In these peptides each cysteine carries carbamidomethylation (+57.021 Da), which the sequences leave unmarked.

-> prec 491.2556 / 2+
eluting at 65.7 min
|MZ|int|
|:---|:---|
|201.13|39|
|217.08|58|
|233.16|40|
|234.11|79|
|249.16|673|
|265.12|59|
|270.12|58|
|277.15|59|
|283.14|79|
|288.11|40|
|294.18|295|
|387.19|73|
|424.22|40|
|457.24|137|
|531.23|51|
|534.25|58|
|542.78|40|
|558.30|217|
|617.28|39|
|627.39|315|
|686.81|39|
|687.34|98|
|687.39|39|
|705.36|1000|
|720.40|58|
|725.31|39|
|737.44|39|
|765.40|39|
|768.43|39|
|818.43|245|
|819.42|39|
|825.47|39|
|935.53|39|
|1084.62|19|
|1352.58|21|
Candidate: YLFTYFK (confident, 99%)
Modifications: none
Monoisotopic mass: 980.5008 Da
Mass error: -4.2 ppm
Matched intensity: 67%
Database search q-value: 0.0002
Residues the ladder does not order: F6-K7
Fragment ions: 294.18 [y(2) +FK] | 457.24 [y(3) +Y] | 558.30 [y(4) +T] | 705.36 [y(5) +F] | 818.43 [y(6) +L] | 277.15 [b(2) +YL] | 424.22 [b(3) +F] | 687.34 [y(5)-18] | 249.16 [a(2)] | 265.12 [TY internal]

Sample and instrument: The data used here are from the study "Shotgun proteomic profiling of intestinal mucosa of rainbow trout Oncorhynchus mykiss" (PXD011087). The sample under study is from Oncorhynchus mykiss. Experimental condition: material: posterior intestinal mucosa; treatment: mock exposure (sterile tryptic soya broth); time: 3 days post exposure; extract: FASP tryptic digest. The digestion used trypsin. These spectra were measured on TripleTOF 5600.